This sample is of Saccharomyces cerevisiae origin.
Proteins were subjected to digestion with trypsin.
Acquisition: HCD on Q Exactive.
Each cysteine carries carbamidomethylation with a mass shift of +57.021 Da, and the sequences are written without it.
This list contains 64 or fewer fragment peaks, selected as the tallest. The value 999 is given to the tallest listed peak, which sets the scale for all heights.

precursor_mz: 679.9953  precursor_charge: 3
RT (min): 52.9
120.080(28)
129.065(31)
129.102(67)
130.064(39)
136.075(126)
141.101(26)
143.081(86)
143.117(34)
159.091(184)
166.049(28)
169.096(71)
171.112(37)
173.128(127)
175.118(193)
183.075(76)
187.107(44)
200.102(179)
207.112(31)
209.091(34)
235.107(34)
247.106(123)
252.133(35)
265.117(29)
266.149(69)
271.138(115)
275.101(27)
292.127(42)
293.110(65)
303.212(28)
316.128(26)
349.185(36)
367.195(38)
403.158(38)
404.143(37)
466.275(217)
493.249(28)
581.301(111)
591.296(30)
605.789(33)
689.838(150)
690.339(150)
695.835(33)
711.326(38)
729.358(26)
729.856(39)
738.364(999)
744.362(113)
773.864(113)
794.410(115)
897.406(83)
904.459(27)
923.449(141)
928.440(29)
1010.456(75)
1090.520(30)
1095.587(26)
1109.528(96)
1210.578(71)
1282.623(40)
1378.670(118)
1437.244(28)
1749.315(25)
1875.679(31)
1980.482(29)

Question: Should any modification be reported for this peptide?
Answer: The answer is no.

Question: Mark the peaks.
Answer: {"immonium Y": 136.075, "PA-28 internal": 141.101, "b2": 143.081, "immonium W": 159.091, "PA internal": 169.096, "y1": 175.118, "AQ internal": 200.102, "YE-28 internal": 265.117, "PPA internal": 266.149, "b3": 271.138, "YE-18 internal": 275.101, "QY internal": 292.127, "YE internal": 293.110, "y2": 303.212, "WE internal": 316.128, "PPAT internal": 367.195, "y3": 466.275, "y4": 581.301, "y9^2": 605.789, "y11^2": 689.838, "y11^2 M+1": 690.339, "y12-18^2": 729.358, "y12-17^2": 729.856, "y12^2": 738.364, "y6": 794.410, "y7": 923.449, "y8": 1109.528, "y9": 1210.578, "y11": 1378.670}

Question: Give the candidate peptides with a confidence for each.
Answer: AAQYEPPATWENVDYKR
Probability correct: 0.99